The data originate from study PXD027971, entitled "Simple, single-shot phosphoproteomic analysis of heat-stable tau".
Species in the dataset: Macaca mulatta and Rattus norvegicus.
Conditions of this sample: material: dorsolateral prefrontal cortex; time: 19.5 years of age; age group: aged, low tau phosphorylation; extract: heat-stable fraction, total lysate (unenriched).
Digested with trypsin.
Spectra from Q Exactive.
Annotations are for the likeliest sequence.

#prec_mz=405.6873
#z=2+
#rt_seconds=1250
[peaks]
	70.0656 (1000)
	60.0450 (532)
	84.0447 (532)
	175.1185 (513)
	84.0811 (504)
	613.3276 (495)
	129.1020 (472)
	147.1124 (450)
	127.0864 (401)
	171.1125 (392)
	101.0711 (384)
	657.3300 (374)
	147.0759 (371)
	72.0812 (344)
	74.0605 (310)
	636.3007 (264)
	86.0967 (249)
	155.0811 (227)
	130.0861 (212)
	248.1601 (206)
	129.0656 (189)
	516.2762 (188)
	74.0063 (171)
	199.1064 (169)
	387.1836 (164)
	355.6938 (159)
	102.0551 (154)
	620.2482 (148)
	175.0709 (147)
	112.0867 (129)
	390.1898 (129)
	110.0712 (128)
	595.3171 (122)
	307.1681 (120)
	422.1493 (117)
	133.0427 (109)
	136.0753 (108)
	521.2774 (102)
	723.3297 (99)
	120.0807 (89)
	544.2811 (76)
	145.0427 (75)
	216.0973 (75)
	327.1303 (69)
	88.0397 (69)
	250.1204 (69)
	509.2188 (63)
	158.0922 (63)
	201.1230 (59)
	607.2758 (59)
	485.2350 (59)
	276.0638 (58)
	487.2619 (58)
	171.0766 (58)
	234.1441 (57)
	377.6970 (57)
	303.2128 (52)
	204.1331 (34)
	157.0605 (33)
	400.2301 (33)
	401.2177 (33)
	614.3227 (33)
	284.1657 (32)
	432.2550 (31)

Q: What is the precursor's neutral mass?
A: The m/z less the proton mass (1.00728), all multiplied by 2, is 809.360 Da.

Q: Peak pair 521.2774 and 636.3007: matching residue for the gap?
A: It works out to 115.0233, which fits aspartate (D) (residue mass 115.0269).

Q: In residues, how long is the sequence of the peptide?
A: It has 7 residues.

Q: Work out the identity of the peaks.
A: 60.0450 -> a1; 84.0811 -> immonium K-NH3; 129.1020 -> y1-H2O; 147.1124 -> y1; 147.0759 -> a2; 74.0605 -> immonium T; 636.3007 -> y5; 86.0967 -> immonium L/I; 130.0861 -> y1-NH3; 248.1601 -> y2; 175.0709 -> b2; 133.0427 -> immonium C(cam); 521.2774 -> y4; 723.3297 -> y6; 88.0397 -> immonium D; 157.0605 -> b2-H2O

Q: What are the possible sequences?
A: SSDC(+57.02)ITK [0.98]

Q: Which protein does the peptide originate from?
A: Reticulon (EGK_06080, G7NCQ8, Macaca mulatta), residues 355 to 361; the same sequence is also encoded elsewhere (other genes: 1).

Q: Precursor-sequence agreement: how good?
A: The expected m/z is 405.6867, making the error +1.4 ppm.